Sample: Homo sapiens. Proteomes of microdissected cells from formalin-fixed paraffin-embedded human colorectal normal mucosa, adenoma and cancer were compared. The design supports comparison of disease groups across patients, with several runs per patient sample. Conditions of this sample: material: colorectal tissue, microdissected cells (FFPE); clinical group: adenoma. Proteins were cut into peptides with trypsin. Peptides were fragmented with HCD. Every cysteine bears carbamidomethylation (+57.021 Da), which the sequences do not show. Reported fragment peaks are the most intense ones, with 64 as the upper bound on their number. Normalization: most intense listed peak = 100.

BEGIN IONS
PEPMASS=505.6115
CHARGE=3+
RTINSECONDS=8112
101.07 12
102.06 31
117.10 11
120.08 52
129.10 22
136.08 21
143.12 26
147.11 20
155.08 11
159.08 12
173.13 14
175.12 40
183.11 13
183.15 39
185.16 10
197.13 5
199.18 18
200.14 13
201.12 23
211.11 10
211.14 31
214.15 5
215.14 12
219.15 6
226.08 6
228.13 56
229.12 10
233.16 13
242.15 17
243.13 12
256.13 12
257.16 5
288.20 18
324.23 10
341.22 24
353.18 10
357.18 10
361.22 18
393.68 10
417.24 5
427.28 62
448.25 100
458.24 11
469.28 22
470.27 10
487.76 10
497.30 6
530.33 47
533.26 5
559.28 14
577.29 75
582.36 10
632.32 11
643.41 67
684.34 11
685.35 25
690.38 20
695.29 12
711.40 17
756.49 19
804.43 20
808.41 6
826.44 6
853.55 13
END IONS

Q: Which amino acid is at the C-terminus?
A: The residue is arginine (R).

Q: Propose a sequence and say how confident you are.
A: VQIQLENLESSVR, 0.99

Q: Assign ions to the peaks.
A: 101.07 (imm Q) | 102.06 (imm E) | 175.12 (y1) | 200.14 (a2) | 211.11 (b2-NH3) | 228.13 (b2) | 257.16 (y2-NH3) | 341.22 (b3) | 357.18 (internal LEN) | 361.22 (y3) | 448.25 (y4) | 469.28 (b4) | 559.28 (y5-H2O) | 577.29 (y5) | 582.36 (b5) | 690.38 (y6) | 711.40 (b6) | 804.43 (y7) | 808.41 (b7-NH3)

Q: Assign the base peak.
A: The ion at m/z 448.25 is y4, corresponding to the last 4 residues (SSVR), charge 1+.

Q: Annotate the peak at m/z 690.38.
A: The ion at m/z 690.38 is y6, corresponding to the last 6 residues (LESSVR), charge 1+.